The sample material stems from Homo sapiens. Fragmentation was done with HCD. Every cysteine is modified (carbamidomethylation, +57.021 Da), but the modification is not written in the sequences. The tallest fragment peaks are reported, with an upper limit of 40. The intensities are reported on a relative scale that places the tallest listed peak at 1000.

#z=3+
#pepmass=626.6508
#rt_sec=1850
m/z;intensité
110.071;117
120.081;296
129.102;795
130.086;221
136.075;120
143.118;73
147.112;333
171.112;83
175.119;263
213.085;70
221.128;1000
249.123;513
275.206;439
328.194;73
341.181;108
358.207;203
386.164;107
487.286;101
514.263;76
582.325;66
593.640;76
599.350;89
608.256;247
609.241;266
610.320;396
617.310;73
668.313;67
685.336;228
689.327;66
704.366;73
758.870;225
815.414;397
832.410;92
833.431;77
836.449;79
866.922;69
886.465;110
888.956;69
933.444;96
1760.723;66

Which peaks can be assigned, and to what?
110.071: immonium H; 120.081: immonium F; 129.102: y1-H2O; 130.086: y1-NH3; 147.112: y1; 213.085: internal-PD; 221.128: a2; 249.123: b2; 275.206: y2; 341.181: internal-PDK; 487.286: y4; 685.336: y12++; 758.870: y13++; 815.414: y14++; 832.410: y7; 888.956: y15++; 933.444: y8

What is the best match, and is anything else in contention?
TFLFHGNKTEDTPDKK (0.99)

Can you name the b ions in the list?
b2.

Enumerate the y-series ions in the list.
y1, y2, y4, y7, y8, y12, y13, y14 and y15.

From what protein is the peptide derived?
Nuclear pore complex protein Nup50 (NUP50, Q9UKX7), residues 235 to 250.

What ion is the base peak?
m/z 221.128: a2, the first 2 residues (TF), charge 1+, minus CO.